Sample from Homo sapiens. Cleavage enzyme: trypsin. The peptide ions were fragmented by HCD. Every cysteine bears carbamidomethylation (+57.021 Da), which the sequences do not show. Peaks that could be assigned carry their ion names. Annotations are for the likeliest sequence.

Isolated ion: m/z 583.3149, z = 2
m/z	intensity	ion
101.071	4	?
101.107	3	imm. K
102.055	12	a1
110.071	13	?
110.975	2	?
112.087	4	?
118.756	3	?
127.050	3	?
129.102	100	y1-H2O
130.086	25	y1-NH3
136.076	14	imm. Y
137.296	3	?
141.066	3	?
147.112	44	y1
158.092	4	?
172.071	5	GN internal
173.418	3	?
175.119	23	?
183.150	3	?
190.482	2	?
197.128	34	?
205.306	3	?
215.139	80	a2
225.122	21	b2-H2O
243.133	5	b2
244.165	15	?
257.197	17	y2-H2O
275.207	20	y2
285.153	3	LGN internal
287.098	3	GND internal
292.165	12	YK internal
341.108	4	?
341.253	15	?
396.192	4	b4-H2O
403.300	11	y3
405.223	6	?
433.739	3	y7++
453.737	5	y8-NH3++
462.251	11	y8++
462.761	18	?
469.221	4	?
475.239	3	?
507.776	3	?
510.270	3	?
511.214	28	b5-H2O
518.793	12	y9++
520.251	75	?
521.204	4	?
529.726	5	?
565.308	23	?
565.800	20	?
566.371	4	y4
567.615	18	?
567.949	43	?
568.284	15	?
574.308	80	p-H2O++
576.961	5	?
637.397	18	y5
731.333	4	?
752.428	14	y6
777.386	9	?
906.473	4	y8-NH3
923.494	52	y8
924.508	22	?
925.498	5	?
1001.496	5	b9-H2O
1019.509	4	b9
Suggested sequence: ELGNDAYKKK 99%
Mods: none
Chemical formula: C51H84N14O17
Monoisotopic mass: 1164.6139 Da
Matched intensity: 59%
Cleavages seen: 9 of 9
Protein match: Stress-induced-phosphoprotein 1 (STIP1, P31948)
Position in protein: 230-239
Species: Homo sapiens
Observed mass: 1164.615 Da
Residues the ladder does not order: none